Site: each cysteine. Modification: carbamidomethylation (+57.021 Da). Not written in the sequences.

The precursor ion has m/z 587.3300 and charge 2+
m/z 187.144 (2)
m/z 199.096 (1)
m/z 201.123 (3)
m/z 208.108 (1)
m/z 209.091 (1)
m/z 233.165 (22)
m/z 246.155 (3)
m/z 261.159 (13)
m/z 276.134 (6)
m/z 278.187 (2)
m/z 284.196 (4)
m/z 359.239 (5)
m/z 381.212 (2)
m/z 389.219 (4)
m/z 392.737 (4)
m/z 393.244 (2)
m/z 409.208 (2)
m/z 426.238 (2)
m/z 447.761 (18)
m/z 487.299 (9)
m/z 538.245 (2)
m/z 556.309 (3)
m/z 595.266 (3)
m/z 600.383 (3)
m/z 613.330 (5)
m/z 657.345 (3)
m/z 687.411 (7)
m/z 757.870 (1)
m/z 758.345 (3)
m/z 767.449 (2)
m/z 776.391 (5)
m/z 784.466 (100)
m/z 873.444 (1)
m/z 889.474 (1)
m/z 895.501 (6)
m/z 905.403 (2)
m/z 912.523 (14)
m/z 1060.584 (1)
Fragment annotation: y2 +AR 246.155 | y3 +L 359.239 | y4 +Q 487.299 | y5 +I 600.383 | y6 +S 687.411 | y7 +P 784.466 | y7++ 392.737 | y8 +Q 912.523 | b2 +LF 261.159 | b3 +Q 389.219 | y8-NH3 895.501 | y8-H2O++ 447.761 | a2 233.165 | internal SI 201.123 | internal FQ 276.134
Call: LFQPSIQLAR isolated at M+1
Probability correct: 0.90
Other possibilities: none
Modified residues: none | Calculated mass: 1171.6713 Da | Share of listed intensity explained: 80% | Backbone bonds with an ion: 7 of 9 | Neutral mass: 1172.645 Da (M+1 peak) | Order not fixed by the main ion series: L1-F2, A9-R10

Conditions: Derived from Homo sapiens. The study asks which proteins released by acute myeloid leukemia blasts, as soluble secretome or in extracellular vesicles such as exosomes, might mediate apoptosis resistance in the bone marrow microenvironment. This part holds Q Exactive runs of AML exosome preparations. Sample conditions: material: exosomes (extracellular vesicles) from AML blasts; clinical group: acute myeloid leukemia; method: LC-MS/MS, Q Exactive. The protease here was trypsin. Frag. method: HCD.